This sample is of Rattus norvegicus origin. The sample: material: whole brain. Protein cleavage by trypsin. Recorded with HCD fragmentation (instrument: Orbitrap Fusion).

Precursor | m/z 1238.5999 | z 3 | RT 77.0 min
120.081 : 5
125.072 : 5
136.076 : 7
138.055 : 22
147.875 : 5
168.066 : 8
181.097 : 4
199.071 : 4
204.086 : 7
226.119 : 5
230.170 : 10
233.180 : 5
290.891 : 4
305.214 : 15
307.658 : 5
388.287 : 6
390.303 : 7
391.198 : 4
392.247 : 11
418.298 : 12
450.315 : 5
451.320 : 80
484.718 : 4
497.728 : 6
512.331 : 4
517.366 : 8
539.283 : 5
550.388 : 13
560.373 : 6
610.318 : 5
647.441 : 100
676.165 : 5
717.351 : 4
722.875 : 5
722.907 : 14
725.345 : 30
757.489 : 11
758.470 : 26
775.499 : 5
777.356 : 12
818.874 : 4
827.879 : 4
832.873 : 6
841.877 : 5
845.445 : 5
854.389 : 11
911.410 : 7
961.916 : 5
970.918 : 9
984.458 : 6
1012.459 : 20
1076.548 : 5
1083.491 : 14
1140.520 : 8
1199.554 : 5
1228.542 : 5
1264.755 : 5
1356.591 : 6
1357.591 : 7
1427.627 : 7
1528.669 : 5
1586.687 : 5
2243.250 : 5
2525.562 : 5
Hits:
1. (tmtpro)-SSMDEGTAGSEAM(ox)ATEEMSNLVNYIQPVK(tmtpro), probability 0.50
2. (tmtpro)-SSMDEGTAGSEAMATEEM(ox)SNLVNYIQPVK(tmtpro), probability 0.50
The peaks do not settle the modification site.
Measured neutral mass: 3712.778 Da
Fragment annotation (best match): y1+ 451.320, y2+ 550.388, y3+ 647.441, y4+ 775.499, y8+ 1264.755, b1+ 392.247, b3+ 610.318, b4+ 725.345, b5+ 854.389, b6+ 911.410, b7+ 1012.459, b8+ 1083.491, b9+ 1140.520, b11+ 1356.591, b12+ 1427.627, y4-H2O+ 757.489, y4-NH3+ 758.470, a7+ 984.458, internal QP 226.119, internal NYI 391.198, Imm-Y 136.076, whole tag 305.214, b11+ isotope 1357.591